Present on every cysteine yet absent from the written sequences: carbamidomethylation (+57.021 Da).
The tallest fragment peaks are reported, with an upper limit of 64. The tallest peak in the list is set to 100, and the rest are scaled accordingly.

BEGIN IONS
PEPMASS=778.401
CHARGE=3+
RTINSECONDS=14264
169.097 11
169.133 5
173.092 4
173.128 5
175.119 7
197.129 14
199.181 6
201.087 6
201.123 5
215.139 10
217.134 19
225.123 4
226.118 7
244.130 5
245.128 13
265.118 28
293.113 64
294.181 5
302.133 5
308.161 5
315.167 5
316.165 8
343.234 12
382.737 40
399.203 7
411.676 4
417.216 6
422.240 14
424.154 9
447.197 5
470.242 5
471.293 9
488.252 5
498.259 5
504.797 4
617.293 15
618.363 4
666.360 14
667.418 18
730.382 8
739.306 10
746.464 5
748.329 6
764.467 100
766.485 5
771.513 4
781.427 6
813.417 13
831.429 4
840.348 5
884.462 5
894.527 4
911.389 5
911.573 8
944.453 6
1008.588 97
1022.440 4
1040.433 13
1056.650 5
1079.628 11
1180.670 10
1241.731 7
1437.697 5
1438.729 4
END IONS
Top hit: YEMPAFTAELTAPFPPVGAPVK
Probability correct: 99%
Formula: C111H165N23O30S
Calculated mass: 2332.1813 Da
Protein: Collagen alpha-1(VIII) chain (COL8A1, P27658)
Location: 613-634
Labelled peaks:
343.234	y3
471.293	y5
667.418	y7
764.467	y8
382.737	y8²⁺
1008.588	y10
504.797	y10²⁺
1079.628	y11
1180.670	y12
293.113	b2
424.154	b3
739.306	b6
911.389	b8
1040.433	b9
1022.440	b9-H2O
265.118	a2
169.097	internal PA
169.133	internal PV-CO
173.092	internal TA
197.129	internal PV
201.087	internal AE
215.139	internal LT
217.134	internal PF-CO
226.118	internal GAP
245.128	internal PF
294.181	internal PPV
302.133	internal TAE
316.165	internal PAF
417.216	internal PAFT
422.240	internal PPVGA
488.252	internal PAFTA
617.293	internal PAFTAE

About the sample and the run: The biological material was derived from Homo sapiens. Sample conditions: material: high-grade serous ovarian tumour tissue; clinical group: high-grade serous ovarian cancer. The fragmentation method was HCD.